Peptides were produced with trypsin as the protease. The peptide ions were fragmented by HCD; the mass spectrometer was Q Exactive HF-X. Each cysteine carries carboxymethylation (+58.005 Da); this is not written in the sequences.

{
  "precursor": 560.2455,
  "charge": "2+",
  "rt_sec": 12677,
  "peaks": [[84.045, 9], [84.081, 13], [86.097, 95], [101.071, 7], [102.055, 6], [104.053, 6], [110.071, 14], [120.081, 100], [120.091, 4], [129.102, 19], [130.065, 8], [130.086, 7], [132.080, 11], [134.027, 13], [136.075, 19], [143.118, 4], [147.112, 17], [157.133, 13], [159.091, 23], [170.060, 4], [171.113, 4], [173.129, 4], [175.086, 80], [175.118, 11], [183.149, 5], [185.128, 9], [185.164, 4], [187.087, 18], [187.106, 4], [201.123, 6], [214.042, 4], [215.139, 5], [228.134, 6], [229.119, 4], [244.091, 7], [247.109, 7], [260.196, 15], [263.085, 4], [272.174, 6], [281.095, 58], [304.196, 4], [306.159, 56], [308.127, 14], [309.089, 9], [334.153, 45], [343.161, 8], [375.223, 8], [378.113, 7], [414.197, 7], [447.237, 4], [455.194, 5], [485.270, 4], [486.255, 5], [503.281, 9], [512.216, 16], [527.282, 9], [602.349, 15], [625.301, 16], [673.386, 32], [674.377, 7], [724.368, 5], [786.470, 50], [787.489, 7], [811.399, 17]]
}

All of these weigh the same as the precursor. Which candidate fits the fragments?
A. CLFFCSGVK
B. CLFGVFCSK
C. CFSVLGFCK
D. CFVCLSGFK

Option C, CFSVLGFCK. Matched b and y ions: 1 for A, 1 for B, 8 for C and 3 for D.

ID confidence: 0.99
Labelled peaks:
m/z 120.081: F immonium
m/z 86.097: L/I immonium
m/z 281.095: a2
m/z 129.102: y1-H2O
m/z 147.112: y1
m/z 811.399: y7
m/z 625.301: y5
m/z 512.216: y4
m/z 308.127: y2
m/z 84.081: K-NH3 immonium
m/z 134.027: a1
m/z 309.089: b2
m/z 378.113: b3-H2O
m/z 130.086: y1-NH3
m/z 724.368: y6
m/z 455.194: y3
Likely also present: FWLAVQDLK, 2+, precursor 560.31. Ions: y2 260.196, b2 334.153, y3 375.223, b3 447.237, y4 503.281, y5 602.349, y6 673.386, y7 786.470